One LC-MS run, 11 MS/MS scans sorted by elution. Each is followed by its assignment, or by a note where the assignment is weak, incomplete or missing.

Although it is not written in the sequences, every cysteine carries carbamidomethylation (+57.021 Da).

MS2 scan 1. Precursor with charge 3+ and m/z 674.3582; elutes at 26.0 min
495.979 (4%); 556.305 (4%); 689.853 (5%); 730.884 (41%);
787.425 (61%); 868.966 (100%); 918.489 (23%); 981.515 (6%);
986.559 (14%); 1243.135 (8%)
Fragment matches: 730.884 is y13²⁺ | 787.425 is y14²⁺ | 868.966 is y15²⁺ | 918.489 is y16²⁺ | 986.559 is y8
Match: ANVYLDSSGKHNKFAITR
Chance of being right: 90%
Calculated monoisotopic mass: 2020.0490 Da; Cleavages seen: 5 of 17; Precursor neutral mass: 2020.053 Da

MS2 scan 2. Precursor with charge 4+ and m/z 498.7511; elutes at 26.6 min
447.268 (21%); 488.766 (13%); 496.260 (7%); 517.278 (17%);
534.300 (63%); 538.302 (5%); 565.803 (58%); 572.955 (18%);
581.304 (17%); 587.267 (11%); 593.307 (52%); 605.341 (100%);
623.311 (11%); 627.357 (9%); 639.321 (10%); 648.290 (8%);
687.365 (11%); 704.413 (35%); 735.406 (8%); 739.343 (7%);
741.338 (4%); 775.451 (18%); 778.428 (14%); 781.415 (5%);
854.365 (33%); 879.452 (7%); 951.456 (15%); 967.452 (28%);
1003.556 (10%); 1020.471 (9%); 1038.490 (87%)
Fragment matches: 447.268 is y4 | 517.278 is y5-NH3 | 534.300 is y5 | 581.304 is y17³⁺ | 605.341 is y6 | 627.357 is y12²⁺ | 704.413 is y7 | 775.451 is y8 | 1003.556 is y10
Match: SYSGNETHLDLAVASGSKR
Chance of being right: 90%
Calculated monoisotopic mass: 1990.9708 Da; Cleavages seen: 8 of 18; Precursor neutral mass: 1990.975 Da

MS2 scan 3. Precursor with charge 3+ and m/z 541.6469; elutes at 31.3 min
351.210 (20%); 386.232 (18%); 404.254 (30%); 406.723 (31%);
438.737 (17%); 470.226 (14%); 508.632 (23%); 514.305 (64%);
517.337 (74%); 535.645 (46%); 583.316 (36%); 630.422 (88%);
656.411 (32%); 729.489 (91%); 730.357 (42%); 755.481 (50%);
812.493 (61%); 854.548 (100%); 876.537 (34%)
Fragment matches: 404.254 is y3 | 470.226 is b4-NH3 | 517.337 is y4 | 535.645 is precursor-H2O³⁺ | 583.316 is b5-NH3 | 630.422 is y5 | 729.489 is y6 | 876.537 is y7
Match: QKTELFM[Oxidation]VLIEKK
Chance of being right: 90%
Calculated monoisotopic mass: 1621.9113 Da; Cleavages seen: 5 of 12; Precursor neutral mass: 1621.919 Da

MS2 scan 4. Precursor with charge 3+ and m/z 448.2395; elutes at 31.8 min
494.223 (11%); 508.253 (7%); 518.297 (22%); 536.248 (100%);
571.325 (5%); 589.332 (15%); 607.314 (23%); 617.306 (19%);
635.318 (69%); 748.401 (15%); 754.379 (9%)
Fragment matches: 494.223 is b4 | 518.297 is y5 | 571.325 is y6-H2O | 589.332 is y6 | 607.314 is b5 | 754.379 is b6
Match: SYKDLFASVKGQ
Chance of being right: 90%
Calculated monoisotopic mass: 1341.6929 Da; Cleavages seen: 4 of 11; Precursor neutral mass: 1341.697 Da

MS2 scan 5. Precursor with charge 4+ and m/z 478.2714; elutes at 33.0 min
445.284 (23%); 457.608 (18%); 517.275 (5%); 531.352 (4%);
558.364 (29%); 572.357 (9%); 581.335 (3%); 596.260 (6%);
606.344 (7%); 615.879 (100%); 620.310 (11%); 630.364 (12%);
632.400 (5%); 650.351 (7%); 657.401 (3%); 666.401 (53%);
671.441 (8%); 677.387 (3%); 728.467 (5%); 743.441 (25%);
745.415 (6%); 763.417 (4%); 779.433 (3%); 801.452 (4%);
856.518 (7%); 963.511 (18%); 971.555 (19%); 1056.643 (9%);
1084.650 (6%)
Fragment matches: 445.284 is y4 | 558.364 is y5 | 620.310 is b12²⁺ | 671.441 is y6 | 728.467 is y7
Match: FEAELKHAANAGLLNALK
Chance of being right: 60%
Precursor neutral mass: 1909.056 Da

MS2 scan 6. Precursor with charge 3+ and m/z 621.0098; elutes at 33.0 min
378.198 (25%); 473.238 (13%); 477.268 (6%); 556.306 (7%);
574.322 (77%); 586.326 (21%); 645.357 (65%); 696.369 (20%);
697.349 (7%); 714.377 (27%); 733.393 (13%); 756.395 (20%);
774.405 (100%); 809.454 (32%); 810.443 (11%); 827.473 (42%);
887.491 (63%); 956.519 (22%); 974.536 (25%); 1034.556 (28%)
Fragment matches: 378.198 is y4 | 477.268 is y5 | 556.306 is y6-H2O | 574.322 is y6 | 586.326 is b5 | 645.357 is y7 | 696.369 is b7-H2O | 697.349 is b7-NH3 | 714.377 is b7 | 756.395 is y8-H2O | 774.405 is y8 | 809.454 is b8-H2O | 810.443 is y16²⁺ | 827.473 is b8 | 887.491 is y9 | 956.519 is b9-H2O | 974.536 is b9 | 1034.556 is y10
Match: QIKDTGALFLEAPVSGSK
Chance of being right: 99%
Calculated monoisotopic mass: 1859.9993 Da; Cleavages seen: 10 of 17; Precursor neutral mass: 1860.008 Da

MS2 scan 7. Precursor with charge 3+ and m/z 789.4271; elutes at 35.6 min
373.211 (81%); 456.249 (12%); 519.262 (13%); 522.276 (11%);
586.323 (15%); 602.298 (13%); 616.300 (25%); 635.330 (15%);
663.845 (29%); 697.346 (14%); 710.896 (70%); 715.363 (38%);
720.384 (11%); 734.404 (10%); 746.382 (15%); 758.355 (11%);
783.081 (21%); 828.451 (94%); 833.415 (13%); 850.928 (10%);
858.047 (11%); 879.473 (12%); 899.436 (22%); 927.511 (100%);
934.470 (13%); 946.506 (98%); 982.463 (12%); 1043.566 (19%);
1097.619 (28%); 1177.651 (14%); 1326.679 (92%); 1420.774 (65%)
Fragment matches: 373.211 is y3 | 456.249 is VIEN internal | 522.276 is b10²⁺ | 586.323 is y5 | 635.330 is b12²⁺ | 663.845 is b13²⁺ | 697.346 is y6-H2O | 710.896 is y13²⁺ | 715.363 is y6 | 720.384 is b14²⁺ | 828.451 is y7 | 833.415 is y15-NH3²⁺ | 927.511 is y8 | 946.506 is b9 | 1043.566 is b10 | 1097.619 is y10 | 1326.679 is b13 | 1420.774 is y13
Match: LSNLGAKFDPPEGIVIENVPEK
Chance of being right: 90%
Calculated monoisotopic mass: 2365.2529 Da; Cleavages seen: 9 of 21; Precursor neutral mass: 2365.259 Da

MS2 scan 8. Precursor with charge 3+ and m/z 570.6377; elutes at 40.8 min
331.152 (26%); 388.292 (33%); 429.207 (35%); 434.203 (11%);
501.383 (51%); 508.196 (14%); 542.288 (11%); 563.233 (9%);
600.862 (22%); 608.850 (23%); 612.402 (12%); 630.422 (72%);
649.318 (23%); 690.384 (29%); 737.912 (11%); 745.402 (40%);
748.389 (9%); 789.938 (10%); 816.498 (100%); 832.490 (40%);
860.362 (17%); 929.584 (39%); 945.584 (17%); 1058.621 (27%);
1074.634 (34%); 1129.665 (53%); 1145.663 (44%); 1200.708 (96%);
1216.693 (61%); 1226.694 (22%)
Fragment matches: 388.292 is y3 | 434.203 is AQYA internal | 501.383 is y4 | 563.233 is b5-H2O | 600.862 is y10²⁺ | 612.402 is y5-H2O | 630.422 is y5 | 737.912 is y12-NH3²⁺ | 816.498 is y6 | 929.584 is y7 | 1058.621 is y8 | 1129.665 is y9 | 1200.708 is y10
Match: M[Oxidation]AQYAAELWELLKK
Chance of being right: 95%
Calculated monoisotopic mass: 1708.8858 Da; Cleavages seen: 8 of 13; Precursor neutral mass: 1708.891 Da

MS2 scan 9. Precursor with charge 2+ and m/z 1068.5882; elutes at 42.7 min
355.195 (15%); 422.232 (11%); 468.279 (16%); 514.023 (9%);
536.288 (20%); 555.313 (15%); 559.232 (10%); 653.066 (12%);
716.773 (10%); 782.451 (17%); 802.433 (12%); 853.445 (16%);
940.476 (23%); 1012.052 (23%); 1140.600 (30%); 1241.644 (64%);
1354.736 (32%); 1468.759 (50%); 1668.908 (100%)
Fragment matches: 422.232 is y4 | 468.279 is b5 | 555.313 is b6 | 782.451 is b8 | 853.445 is y8 | 940.476 is y9 | 1012.052 is y20²⁺ | 1140.600 is y11 | 1241.644 is y12 | 1354.736 is y13 | 1468.759 is y14 | 1668.908 is y16
Match: IPTGVSLNITSISGFLNSSTK
Chance of being right: 99%
Calculated monoisotopic mass: 2135.1474 Da; Cleavages seen: 10 of 20; Precursor neutral mass: 2135.162 Da

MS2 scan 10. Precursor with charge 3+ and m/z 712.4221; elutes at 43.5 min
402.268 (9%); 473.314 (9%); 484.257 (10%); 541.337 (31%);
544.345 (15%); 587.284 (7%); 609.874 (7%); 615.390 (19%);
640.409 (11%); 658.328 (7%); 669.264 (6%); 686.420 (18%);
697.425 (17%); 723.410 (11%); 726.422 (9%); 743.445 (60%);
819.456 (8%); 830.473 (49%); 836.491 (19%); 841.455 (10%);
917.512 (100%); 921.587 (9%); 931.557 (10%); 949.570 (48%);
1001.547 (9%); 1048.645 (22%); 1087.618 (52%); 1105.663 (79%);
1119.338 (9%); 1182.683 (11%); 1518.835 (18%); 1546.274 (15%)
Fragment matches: 402.268 is y4 | 473.314 is y5 | 544.345 is y6 | 609.874 is b12²⁺ | 615.390 is y7 | 686.420 is y8 | 723.410 is b7 | 726.422 is y9-NH3 | 743.445 is y9 | 819.456 is b8-NH3 | 830.473 is y10 | 836.491 is b8 | 917.512 is y11 | 921.587 is a9 | 931.557 is b9-H2O | 949.570 is b9 | 1048.645 is b10 | 1087.618 is y13 | 1105.663 is b11
Match: [Gln->pyro-Glu]-QLALKEGLLVGISSGAAAAAAIK
Chance of being right: 99%
Calculated monoisotopic mass: 2134.2362 Da; Cleavages seen: 13 of 22; Precursor neutral mass: 2134.244 Da

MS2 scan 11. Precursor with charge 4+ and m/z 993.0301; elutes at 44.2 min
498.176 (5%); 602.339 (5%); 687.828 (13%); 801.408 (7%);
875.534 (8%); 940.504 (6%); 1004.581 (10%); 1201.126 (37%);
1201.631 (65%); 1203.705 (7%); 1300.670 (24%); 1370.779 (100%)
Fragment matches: 687.828 is b14²⁺ | 875.534 is y8 | 940.504 is y18-H2O²⁺ | 1004.581 is y9 | 1201.126 is b23²⁺ | 1201.631 is b23²⁺+i | 1370.779 is y13
Match: GLSASSETRAEIGDLITQLESKNPTPAPTEALFLLNGK
Chance of being right: 60%
Precursor neutral mass: 3968.091 Da

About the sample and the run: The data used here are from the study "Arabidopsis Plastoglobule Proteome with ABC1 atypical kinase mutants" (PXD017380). The sample was sourced from Arabidopsis thaliana. Proteins were cut into peptides with trypsin. The measurements were made on Q Exactive.